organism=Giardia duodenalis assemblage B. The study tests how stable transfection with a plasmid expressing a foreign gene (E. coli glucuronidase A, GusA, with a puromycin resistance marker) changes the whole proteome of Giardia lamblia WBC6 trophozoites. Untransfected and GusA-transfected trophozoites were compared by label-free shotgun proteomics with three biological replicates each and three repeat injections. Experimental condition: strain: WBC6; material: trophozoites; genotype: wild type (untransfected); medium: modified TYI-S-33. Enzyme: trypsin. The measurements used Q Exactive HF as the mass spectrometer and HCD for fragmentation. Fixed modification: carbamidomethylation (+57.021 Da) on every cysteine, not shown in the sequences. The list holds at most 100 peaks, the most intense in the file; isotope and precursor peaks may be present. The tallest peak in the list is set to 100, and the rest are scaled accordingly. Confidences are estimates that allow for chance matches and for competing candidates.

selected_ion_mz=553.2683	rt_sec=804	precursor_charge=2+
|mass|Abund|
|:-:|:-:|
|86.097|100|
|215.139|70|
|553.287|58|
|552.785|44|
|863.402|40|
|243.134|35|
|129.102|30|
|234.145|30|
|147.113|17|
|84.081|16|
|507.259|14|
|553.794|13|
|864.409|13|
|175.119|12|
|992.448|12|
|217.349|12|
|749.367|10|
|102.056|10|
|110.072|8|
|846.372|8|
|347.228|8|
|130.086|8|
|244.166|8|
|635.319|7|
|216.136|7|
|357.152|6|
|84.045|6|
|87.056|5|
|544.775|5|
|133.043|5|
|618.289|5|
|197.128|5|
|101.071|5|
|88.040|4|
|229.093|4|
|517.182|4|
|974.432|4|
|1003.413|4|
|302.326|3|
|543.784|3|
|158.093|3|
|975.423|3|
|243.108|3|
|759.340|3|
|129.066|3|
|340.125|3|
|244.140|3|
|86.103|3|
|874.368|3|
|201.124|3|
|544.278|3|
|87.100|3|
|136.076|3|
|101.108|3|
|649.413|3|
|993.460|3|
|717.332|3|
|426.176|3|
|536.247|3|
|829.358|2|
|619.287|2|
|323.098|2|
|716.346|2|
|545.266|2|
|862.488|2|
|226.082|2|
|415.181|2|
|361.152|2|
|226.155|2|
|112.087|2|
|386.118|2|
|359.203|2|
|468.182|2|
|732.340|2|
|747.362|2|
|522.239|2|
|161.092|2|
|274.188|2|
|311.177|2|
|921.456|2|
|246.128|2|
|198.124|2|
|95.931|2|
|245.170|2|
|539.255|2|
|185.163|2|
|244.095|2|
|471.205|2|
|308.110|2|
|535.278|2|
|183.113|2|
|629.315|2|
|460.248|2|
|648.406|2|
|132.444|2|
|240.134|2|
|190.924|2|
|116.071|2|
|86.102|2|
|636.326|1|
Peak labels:
- imm E-H2O, 84.045
- imm K-NH3, 84.081
- imm L/I, 86.097
- imm N, 87.056
- imm Q, 101.071
- imm K, 101.108
- imm E, 102.056
- y1-H2O, 129.102
- y1-NH3, 130.086
- imm C(cam), 133.043
- y1, 147.113
- int(IS-H2O), 183.113
- int(IS), 201.124
- a2, 215.139
- y2-H2O, 216.136
- int(EN-H2O), 226.082
- int(NN), 229.093
- y2, 234.145
- int(NQ), 243.108
- b2, 243.134
- int(EN), 244.095
- b2 M+1, 244.140
- y3, 347.228
- int(NNQ), 357.152
- int(CIS), 361.152
- y4, 507.259
- int(NNQC), 517.182
- y5-NH3, 618.289
- y5-NH3 M+1, 619.287
- y5, 635.319
- y5 M+1, 636.326
- y6-NH3, 732.340
- y6, 749.367
- y7-NH3, 846.372
- y7, 863.402
- y7 M+1, 864.409
- y8-H2O, 974.432
- y8-NH3, 975.423
- y8, 992.448
- y8 M+1, 993.460
First choice: LENNQCISK
Posterior probability: 0.99
Runners-up: none
Formula: C44H76N14O17S
Theoretical neutral mass: 1104.5234 Da
Share of listed intensity explained: 64%
Order not shown by the fragments: none